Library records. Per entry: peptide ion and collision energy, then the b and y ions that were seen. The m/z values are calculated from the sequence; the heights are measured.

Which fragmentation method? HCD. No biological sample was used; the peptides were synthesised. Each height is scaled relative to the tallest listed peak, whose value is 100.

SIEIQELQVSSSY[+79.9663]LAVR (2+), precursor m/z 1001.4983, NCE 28
175.119[15] "y1"
201.123[20] "b2"
330.166[51] "b3"
443.250[8] "b4"
700.351[20] "b6"
701.338[9] "y5"
788.370[8] "y6"
813.435[9] "b7"
875.402[33] "y7"
962.434[100] "y8"
1040.562[5] "b9"
1061.503[42] "y9"
1189.561[8] "y10"
1302.645[32] "y11"
1431.688[16] "y12"

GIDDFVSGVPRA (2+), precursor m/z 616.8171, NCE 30
171.113[22] "b2"
286.140[9] "b3"
343.209[36] "y3"
401.167[12] "b4"
442.277[5] "y4"
499.299[28] "y5"
548.235[9] "b5"
586.331[100] "y6"
647.304[3] "b6"
685.399[59] "y7"
734.336[1] "b7"
832.468[18] "y8"
947.495[14] "y9"
1062.521[29] "y10"

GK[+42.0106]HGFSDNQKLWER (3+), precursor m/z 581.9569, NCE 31
175.119[25] "y1"
228.134[17] "b2"
302.166[2] "y4(2+)"
304.162[13] "y2"
365.193[19] "b3"
366.214[8] "y5(2+)"
386.175[1] "b7(2+)"
422.215[8] "b4"
430.243[3] "y6(2+)"
443.196[7] "b8(2+)"
487.264[22] "y7(2+)"
490.241[60] "y3"
507.225[3] "b9(2+)"
544.778[3] "y8(2+)"
569.283[11] "b5"
571.273[4] "b10(2+)"
588.294[13] "y9(2+)"
603.325[100] "y4"
627.815[3] "b11(2+)"
656.315[5] "b6"
661.828[10] "y10(2+)"
690.339[65] "y11(2+)"
731.420[36] "y5"
758.868[68] "y12(2+)"
771.342[17] "b7"
859.478[7] "y6"
885.385[12] "b8"
973.521[7] "y7"
1013.444[12] "b9"
1088.548[3] "y8"
1175.580[7] "y9"
1322.649[4] "y10"
1379.670[4] "y11"

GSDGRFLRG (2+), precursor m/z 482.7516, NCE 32
145.061[7] "b2"
232.140[5] "y2"
324.701[5] "y5(2+)"
345.224[5] "y3"
353.211[100] "y6(2+)"
410.725[4] "y7(2+)"
445.236[8] "b8(2+)"
454.241[24] "y8(2+)"
473.210[5] "b5"
492.293[22] "y4"
620.279[3] "b6"
733.363[6] "b7"